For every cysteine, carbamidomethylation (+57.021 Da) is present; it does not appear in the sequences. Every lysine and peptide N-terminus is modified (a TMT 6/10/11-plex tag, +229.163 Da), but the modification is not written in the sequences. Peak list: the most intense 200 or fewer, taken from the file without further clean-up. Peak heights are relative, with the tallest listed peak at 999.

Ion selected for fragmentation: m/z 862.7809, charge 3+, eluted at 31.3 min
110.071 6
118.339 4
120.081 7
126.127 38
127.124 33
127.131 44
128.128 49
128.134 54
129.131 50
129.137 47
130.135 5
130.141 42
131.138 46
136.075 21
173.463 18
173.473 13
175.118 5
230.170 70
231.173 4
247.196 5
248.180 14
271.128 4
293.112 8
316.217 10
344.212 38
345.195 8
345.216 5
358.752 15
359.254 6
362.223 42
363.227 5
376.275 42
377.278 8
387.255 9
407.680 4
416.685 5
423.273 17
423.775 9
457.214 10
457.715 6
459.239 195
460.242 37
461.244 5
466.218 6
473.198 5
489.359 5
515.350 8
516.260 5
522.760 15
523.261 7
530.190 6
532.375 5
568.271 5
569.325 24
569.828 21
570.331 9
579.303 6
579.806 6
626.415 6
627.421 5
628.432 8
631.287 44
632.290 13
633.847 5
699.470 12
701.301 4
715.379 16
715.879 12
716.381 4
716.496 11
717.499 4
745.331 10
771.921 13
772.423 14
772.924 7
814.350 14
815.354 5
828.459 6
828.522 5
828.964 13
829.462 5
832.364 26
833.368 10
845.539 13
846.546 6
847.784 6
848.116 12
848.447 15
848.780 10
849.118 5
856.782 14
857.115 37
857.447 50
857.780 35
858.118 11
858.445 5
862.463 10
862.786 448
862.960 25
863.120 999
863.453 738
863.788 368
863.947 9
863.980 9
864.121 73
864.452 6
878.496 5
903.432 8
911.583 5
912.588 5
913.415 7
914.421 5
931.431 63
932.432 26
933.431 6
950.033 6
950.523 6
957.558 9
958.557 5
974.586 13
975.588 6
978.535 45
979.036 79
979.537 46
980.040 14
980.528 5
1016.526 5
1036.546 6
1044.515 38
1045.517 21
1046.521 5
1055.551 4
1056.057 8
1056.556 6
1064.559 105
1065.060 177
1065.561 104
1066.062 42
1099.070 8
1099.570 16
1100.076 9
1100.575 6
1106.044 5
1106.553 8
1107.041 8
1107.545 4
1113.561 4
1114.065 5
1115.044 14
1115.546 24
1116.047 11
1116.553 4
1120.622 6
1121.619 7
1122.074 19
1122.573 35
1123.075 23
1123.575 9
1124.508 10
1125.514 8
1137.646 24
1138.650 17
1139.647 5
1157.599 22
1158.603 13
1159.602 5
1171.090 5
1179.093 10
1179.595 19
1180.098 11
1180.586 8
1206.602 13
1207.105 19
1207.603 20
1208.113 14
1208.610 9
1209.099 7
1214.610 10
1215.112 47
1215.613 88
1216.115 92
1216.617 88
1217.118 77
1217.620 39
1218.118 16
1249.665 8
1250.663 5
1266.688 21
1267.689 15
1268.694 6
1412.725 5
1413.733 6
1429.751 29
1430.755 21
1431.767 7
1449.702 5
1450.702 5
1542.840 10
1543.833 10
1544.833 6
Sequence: NN[+0.9840]GDGGSVILYEYEEALRK
Reliability: high
Not ruled out: none found
Modified residues: deamidation on N2 | Formula: C108[13C]8H182N26[15N]2O38 | Calculated mass: 2585.3379 Da | Error: -6.6 ppm | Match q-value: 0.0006 | Protein match: Electron transfer flavoprotein-ubiquinone oxidoreductase (CTHT_0042730, G0SAL7) | Position in protein: 448-466 | Taxon: Chaetomium thermophilum | Observed mass: 2585.321 Da | Order taken from the database: A16-L17
Peak identities: 376.275 = y1, 532.375 = y2, 716.496 = y4, 358.752 = y4^2, 845.539 = y5, 423.273 = y5^2, 974.586 = y6, 1137.646 = y7, 569.325 = y7^2, 1266.688 = y8, 633.847 = y8^2, 1429.751 = y9, 715.379 = y9^2, 1542.840 = y10, 771.921 = y10^2, 828.459 = y11^2, 978.535 = y15^2, 1064.559 = y17^2, 1122.074 = y18^2, 344.212 = b1, 459.239 = b2, 516.260 = b3, 631.287 = b4, 745.331 = b6, 832.364 = b7, 931.431 = b8, 1044.515 = b9, 1157.599 = b10, 1449.702 = b12, 1106.044 = b18^2, 515.350 = y2-NH3, 628.432 = y3-NH3, 699.470 = y4-NH3, 957.558 = y6-NH3, 1120.622 = y7-NH3, 1249.665 = y8-NH3, 1412.725 = y9-NH3, 1055.551 = y17-H2O^2, 1113.561 = y18-NH3^2, 814.350 = b7-H2O, 913.415 = b8-H2O, 316.217 = a1, 903.432 = a8, 1016.526 = a9, 856.782 = precursor-H2O^3, 857.115 = precursor-NH3^3, 862.786 = precursor^3, 293.112 = int(YE), 136.075 = Imm-Y, 230.170 = whole tag, 126.127 = reporter, 127.124 = reporter, 127.131 = reporter, 128.128 = reporter, 128.134 = reporter, 129.131 = reporter, 129.137 = reporter, 130.135 = reporter, 130.141 = reporter, 131.138 = reporter, 231.173 = whole tag 13C, 345.216 = b1 13C, 359.254 = y4^2 13C, 377.278 = y1 13C, 423.775 = y5^2 13C, 460.242 = b2 13C, 461.244 = b2 13C2, 569.828 = y7^2 13C, 570.331 = y7^2 13C2, 632.290 = b4 13C, 715.879 = y9^2 13C, 716.381 = y9^2 13C2, 717.499 = y4 13C, 772.423 = y10^2 13C, 772.924 = y10^2 13C2, 815.354 = b7-H2O 13C, 833.368 = b7 13C, 846.546 = y5 13C, 857.447 = precursor-NH3^3 13C, 857.780 = precursor-NH3^3 13C2, 858.118 = precursor-NH3^3 13C3, 863.120 = precursor^3 13C, 863.453 = precursor^3 13C2, 863.788 = precursor^3 13C3, 914.421 = b8-H2O 13C, 932.432 = b8 13C, 933.431 = b8 13C2, 958.557 = y6-NH3 13C, 975.588 = y6 13C, 979.036 = y15^2 13C, 979.537 = y15^2 13C2, 980.040 = y15^2 13C3, 1045.517 = b9 13C, 1046.521 = b9 13C2, 1056.057 = y17-H2O^2 13C, 1056.556 = y17-H2O^2 13C2, 1065.060 = y17^2 13C, 1065.561 = y17^2 13C2, 1066.062 = y17^2 13C3, 1106.553 = b18^2 13C, 1114.065 = y18-NH3^2 13C, 1121.619 = y7-NH3 13C, 1122.573 = y18^2 13C, 1123.075 = y18^2 13C2, 1123.575 = y18^2 13C3, 1138.650 = y7 13C, 1139.647 = y7 13C2, 1158.603 = b10 13C, 1159.602 = b10 13C2, 1250.663 = y8-NH3 13C, 1267.689 = y8 13C, 1268.694 = y8 13C2, 1413.733 = y9-NH3 13C, 1430.755 = y9 13C, 1431.767 = y9 13C2, 1450.702 = b12 13C, 1543.833 = y10 13C, 1544.833 = y10 13C2

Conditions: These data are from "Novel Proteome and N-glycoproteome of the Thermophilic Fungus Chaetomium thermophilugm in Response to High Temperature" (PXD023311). The material is from Thermochaetoides thermophila. The sample: strain: CGMCC 3.17990; material: mycelium; medium: CCM medium; time: 3 days growth; temperature: 30, 50 and 55 °C mixed in one TMT set; fraction: 9. The proteins were cleaved with trypsin. The measurements used Q Exactive Plus as the mass spectrometer and HCD for fragmentation.